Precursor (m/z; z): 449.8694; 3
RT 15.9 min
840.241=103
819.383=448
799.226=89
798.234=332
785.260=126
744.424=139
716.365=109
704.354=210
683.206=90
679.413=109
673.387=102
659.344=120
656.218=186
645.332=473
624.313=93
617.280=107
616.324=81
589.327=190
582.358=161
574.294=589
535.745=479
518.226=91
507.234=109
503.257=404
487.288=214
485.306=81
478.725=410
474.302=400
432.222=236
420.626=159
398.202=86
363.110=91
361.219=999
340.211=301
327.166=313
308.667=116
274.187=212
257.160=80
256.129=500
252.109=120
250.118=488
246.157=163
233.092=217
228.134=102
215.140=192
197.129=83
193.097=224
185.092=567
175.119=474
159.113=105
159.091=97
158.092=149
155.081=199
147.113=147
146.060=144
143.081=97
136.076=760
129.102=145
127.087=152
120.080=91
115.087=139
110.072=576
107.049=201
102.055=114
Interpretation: NYGGHDDDLSVR, 0.99
Modifications: none; Error: +0.9 ppm; Intensity explained: 42%; Bond coverage: 11 of 11; Organism: Homo sapiens; Neutral mass: 1346.586 Da
Peak annotations: 361.22 -> y3, 136.08 -> Y immonium, 110.07 -> H immonium, 250.12 -> a2, 535.75 -> y10^2, 175.12 -> y1, 819.38 -> y7, 478.73 -> y8^2, 474.30 -> y4, 274.19 -> y2, 704.35 -> y6, 589.33 -> y5, 158.09 -> y1-NH3, 252.11 -> int. GGH, 507.23 -> y9^2, 617.28 -> y11^2, 257.16 -> y2-NH3

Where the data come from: Origin (species): Homo sapiens. Experimental condition: method: Q Exactive, LC-MS/MS. For these spectra the fragmentation method was HCD.